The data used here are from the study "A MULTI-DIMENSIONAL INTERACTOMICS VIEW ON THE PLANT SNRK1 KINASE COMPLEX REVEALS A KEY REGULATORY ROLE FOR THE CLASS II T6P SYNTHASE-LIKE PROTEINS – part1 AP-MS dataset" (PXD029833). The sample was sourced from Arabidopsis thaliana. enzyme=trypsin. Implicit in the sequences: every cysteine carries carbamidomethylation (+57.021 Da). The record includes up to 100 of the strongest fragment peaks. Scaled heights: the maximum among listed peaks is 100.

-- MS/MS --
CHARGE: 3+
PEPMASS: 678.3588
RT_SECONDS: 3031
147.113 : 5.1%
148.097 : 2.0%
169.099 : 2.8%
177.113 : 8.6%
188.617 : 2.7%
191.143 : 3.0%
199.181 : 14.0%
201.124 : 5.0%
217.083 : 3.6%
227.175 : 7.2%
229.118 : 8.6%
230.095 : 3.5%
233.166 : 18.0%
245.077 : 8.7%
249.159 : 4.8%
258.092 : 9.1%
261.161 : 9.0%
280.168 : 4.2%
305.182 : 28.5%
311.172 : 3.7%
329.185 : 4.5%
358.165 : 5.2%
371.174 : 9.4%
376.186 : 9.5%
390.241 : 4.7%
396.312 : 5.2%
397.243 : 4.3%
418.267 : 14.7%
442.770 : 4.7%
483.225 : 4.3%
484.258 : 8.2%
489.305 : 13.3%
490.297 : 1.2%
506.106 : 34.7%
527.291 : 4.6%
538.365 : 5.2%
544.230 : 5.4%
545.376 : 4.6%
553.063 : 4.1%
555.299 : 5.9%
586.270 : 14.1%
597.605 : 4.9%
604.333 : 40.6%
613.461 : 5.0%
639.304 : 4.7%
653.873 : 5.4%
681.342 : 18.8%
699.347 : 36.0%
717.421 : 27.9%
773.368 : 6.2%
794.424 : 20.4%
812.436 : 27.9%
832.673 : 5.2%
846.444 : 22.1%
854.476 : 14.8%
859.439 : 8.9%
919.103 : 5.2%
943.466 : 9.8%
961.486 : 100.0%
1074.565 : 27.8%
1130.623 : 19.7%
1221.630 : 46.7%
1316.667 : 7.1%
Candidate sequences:
#1 EKAPCIIFIDEIDAIGTK (near certain)
Modified residues: only the fixed ones | Theoretical neutral mass: 2032.0551 Da | Precursor mass error: -0.2 ppm | Backbone bonds with an ion: 13 of 17 | Residues the ladder does not order: E1-A3, P4-C5, G16-T17
Annotation: y1 = 147.113, internal-AP = 169.099, internal-II-CO = 199.181, y4-NH3^2+ = 201.124, internal-DE-CO = 217.083, internal-II = 227.175, internal-ID = 229.118, internal-PC-CO = 230.095, internal-IF-CO = 233.166, internal-DE = 245.077, internal-PC = 258.092, internal-IF = 261.161, y3 = 305.182, b3-H2O = 311.172, b3 = 329.185, internal-PCI = 371.174, internal-FID = 376.186, y4 = 418.267, internal-PCII = 484.258, y5 = 489.305, b5 = 586.270, y6 = 604.333, b6-H2O = 681.342, b6 = 699.347, y7 = 717.421, b7-H2O = 794.424, b7 = 812.436, y8 = 846.444, y9-H2O = 943.466, y9 = 961.486, y10 = 1074.565, y11 = 1221.630, b11 = 1316.667